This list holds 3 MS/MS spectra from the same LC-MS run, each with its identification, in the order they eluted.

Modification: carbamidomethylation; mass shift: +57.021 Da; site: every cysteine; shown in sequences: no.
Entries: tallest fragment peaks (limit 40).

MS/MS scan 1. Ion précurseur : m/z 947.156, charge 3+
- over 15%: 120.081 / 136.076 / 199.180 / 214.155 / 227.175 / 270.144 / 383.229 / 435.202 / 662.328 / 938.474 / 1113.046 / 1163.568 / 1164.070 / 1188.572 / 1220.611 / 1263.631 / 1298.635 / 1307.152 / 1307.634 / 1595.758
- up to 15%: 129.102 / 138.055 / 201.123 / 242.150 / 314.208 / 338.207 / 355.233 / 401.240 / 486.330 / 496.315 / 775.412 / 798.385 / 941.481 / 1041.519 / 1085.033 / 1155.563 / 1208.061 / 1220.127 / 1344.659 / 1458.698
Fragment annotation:
435.20,y3
662.33,y5
775.41,y6
938.47,y7
1188.57,y9
1344.66,y11
1458.70,y12
1595.76,y13
798.39,y13(2+)
1113.05,y19(2+)
1163.57,y20(2+)
1263.63,y22(2+)
1307.15,y23(2+)
227.18,b2
314.21,b3
401.24,b4
129.10,y1-18
1298.64,y23-17(2+)
383.23,b4-18
496.32,b5-18
199.18,a2
941.48,parent-17(3+)
201.12,int LS
136.08,imm(Y)
1164.07,y20(2+) M+1
Top candidate: LLSSLTGSWSLVHNGVSYYINLCQK - high

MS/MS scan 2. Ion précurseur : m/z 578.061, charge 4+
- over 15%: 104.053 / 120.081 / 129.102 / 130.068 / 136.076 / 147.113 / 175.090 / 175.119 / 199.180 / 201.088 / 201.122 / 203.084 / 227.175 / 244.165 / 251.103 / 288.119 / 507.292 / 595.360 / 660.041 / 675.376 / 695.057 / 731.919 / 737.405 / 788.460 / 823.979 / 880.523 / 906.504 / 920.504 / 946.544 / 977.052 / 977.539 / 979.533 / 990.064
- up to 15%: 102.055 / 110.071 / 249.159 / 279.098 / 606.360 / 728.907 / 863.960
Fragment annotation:
175.12,y1
595.36,y10(2+)
675.38,y11(2+)
731.92,y12(2+)
788.46,y13(2+)
823.98,y14(2+)
880.52,y15(2+)
660.04,y17(3+)
203.08,b2
175.09,a2
199.18,int IL-28
201.09,int AE
227.18,int IL
288.12,int AES
102.06,imm(E)
104.05,imm(M)
110.07,imm(H)
Top candidate: MAESMLAILCHILRGEPVIR - fairly high

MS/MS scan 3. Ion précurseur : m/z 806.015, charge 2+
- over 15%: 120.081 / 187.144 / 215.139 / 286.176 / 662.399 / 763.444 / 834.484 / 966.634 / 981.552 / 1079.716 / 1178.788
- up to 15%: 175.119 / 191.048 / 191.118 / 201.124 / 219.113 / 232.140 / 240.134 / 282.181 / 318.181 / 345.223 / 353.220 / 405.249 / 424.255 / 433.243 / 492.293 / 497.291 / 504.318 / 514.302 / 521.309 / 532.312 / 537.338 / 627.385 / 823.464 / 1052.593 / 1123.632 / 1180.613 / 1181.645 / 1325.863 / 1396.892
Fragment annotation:
175.12,y1
966.63,y8
1079.72,y9
1178.79,y10
1325.86,y11
1396.89,y12
215.14,b2
286.18,b3
433.24,b4
532.31,b5
514.30,b5-18
627.39,b6-18
187.14,a2
405.25,a4
504.32,a5
191.12,int AF-28
219.11,int AF
318.18,int AFV
120.08,imm(F)
Top candidate: TLAFVIPILEILLR - fairly high

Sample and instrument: Species: Homo sapiens. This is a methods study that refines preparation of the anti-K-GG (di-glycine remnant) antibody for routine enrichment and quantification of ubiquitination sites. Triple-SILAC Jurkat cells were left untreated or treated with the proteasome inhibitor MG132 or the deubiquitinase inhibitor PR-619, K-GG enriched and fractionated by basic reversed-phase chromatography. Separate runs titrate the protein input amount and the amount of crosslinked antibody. Proteolysis: trypsin. Precursors were fragmented using HCD.